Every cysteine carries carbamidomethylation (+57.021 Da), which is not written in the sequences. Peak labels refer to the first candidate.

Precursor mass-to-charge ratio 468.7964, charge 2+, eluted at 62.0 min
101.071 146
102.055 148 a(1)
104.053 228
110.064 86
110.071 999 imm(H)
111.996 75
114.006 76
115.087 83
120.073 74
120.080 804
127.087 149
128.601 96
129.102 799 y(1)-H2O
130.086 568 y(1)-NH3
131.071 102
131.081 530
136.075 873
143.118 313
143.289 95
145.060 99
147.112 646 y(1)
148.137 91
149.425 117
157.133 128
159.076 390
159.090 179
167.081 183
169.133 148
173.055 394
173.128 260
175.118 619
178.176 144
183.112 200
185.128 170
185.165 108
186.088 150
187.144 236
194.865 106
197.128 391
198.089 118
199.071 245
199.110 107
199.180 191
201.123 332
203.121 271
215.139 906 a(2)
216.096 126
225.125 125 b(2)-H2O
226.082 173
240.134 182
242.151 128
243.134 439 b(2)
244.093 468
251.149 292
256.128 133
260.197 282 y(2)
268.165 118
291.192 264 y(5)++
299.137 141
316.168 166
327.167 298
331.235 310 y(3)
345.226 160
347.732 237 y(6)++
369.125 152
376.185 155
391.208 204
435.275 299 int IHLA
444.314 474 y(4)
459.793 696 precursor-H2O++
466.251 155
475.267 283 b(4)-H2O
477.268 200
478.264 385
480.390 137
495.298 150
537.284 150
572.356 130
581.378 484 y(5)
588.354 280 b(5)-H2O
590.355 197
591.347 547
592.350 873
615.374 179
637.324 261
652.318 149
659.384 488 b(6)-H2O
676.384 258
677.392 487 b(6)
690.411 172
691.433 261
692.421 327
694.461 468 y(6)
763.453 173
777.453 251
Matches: {"ELIHLALK": "near certain"}
Monoisotopic mass: 935.5804 Da | Error: -2.3 ppm | Matched intensity: 36% | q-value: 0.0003 | Protein match: GPI ethanolamine phosphate transferase 1 (PIGN, O95427) | Protein positions: 423-430 | Protein's organism: Homo sapiens | Measured neutral mass: 935.578 Da | Order taken from the database: E1-L2

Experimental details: The sample is from Homo sapiens. Recorded for this sample: material: retinal pigment epithelium, organelle-enriched fraction; clinical group: no AMD (Minnesota Grading System stage 1). Enzyme: trypsin. Acquired on Orbitrap Fusion Lumos.